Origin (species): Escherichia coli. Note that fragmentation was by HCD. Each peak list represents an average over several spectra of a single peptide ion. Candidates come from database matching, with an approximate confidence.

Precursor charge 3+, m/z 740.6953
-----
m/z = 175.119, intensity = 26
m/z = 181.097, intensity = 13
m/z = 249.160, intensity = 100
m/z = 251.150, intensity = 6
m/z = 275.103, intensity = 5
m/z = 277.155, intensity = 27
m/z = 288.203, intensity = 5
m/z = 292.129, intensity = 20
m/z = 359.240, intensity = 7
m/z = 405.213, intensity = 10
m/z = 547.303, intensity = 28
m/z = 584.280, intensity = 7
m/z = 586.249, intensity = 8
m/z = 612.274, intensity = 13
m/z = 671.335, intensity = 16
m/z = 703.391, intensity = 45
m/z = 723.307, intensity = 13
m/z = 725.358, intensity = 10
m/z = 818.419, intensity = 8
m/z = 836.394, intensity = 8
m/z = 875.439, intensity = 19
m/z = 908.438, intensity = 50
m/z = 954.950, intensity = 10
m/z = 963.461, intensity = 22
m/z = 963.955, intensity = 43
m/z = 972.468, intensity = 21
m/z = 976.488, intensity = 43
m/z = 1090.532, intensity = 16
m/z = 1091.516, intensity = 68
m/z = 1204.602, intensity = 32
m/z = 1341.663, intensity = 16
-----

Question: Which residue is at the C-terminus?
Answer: It is arginine (R).

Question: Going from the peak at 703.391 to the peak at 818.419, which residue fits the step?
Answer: The peaks are 115.028 apart, matching aspartate (D) with residue mass 115.027.

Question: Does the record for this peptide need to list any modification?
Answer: Reportable modification: yes; deamidation on N11.

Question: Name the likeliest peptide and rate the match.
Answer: IYQSTTNAHIN(+0.98)TGDGVGMAIR - secure, 99%

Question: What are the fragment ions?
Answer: [(249.160, "a2"), (1091.516, "y11"), (908.438, "y18++"), (703.391, "y7"), (976.488, "y10"), (963.955, "y19-NH3++"), (1204.602, "y12"), (547.303, "y5"), (277.155, "b2"), (175.119, "y1"), (963.461, "y19-H2O++"), (972.468, "y19++"), (292.129, "int YQ"), (875.439, "y9"), (1341.663, "y13"), (671.335, "y13++"), (405.213, "b3"), (818.419, "y8"), (359.240, "y3"), (251.150, "int HI"), (288.203, "y2")]

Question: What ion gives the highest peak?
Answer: The peak at m/z 249.160 belongs to a2, i.e. the first 2 residues (IY), charge 1+, minus CO.

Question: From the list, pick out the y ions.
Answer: y1, y2, y3, y5, y7, y8, y9, y10, y11, y12, y13, y18 and y19.